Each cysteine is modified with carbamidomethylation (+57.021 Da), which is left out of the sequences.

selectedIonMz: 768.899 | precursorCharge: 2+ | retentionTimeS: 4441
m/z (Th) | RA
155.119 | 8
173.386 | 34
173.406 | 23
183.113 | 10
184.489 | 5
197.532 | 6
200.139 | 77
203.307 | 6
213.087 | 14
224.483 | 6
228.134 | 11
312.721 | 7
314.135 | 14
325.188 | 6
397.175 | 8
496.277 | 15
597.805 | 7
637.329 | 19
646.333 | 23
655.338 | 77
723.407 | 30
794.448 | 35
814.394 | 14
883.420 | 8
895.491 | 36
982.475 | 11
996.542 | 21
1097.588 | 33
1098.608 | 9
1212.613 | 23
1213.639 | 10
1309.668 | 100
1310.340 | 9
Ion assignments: none
Assignment: unidentified
Observed mass: 1535.783 Da

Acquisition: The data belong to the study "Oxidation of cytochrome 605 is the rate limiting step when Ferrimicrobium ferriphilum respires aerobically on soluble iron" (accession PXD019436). This one is from Ferrimicrobium acidiphilum DSM 19497. The sample: run type: fraction series; strain: DSM 19497; material: cells; fraction: basic reverse phase fraction 07. Enzyme: trypsin. Measured on Orbitrap Fusion (HCD).